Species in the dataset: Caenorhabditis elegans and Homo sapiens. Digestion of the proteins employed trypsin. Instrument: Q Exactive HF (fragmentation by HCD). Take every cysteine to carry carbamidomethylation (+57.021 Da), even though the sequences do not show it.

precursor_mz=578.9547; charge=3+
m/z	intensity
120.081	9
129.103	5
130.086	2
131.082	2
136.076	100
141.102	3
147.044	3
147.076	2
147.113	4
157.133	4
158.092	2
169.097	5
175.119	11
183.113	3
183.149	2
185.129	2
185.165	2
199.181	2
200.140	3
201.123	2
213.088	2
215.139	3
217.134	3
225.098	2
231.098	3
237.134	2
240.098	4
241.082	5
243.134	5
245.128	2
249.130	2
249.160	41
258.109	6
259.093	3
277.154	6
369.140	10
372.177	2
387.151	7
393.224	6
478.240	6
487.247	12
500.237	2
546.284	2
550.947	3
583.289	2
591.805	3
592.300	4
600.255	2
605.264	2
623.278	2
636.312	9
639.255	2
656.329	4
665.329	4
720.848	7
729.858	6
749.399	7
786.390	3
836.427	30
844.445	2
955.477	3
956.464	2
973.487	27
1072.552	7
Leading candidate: YLEEQVHSINEFAR
How sure: confident, 99%
Mods: none
Molecular formula: C77H115N21O25
Monoisotopic mass: 1733.8373 Da
Mass error: +2.9 ppm
Bond coverage: 10 of 13
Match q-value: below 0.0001
Source protein: Ferritin (ftn-1, O16453)
Location: 133-146
Protein's organism: Caenorhabditis elegans
Precursor neutral mass: 1733.842 Da
Stretches of unproven order: E4-Q5, N10-E11, F12-A13
Peak identities: imm(Y) = 136.076, a2 = 249.160, y7 = 836.427, y8 = 973.487, y8²⁺ = 487.247, y1 = 175.119, internal-EEQ-H2O = 369.140, imm(F) = 120.081, y5 = 636.312, internal-EEQ = 387.151, y9 = 1072.552, y6 = 749.399, y12-H2O²⁺ = 720.848, y3 = 393.224, b2 = 277.154, internal-EQ = 258.109, y8-H2O²⁺ = 478.240, y12²⁺ = 729.858, internal-EE-H2O = 241.082, internal-LE = 243.134, internal-EQ-H2O = 240.098, y10-NH3²⁺ = 592.300, y11-H2O²⁺ = 656.329, y11²⁺ = 665.329, y13²⁺ = 786.390, internal-LE-CO = 215.139, y8-H2O = 955.477, internal-EE = 259.093, y10-H2O²⁺ = 591.805, internal-EE-CO = 231.098, internal-SI-H2O = 183.113, internal-LEEQ = 500.237, y1-NH3 = 158.092, internal-HS = 225.098, y8-NH3 = 956.464, internal-LEE = 372.177, internal-VH = 237.134, internal-SI = 201.123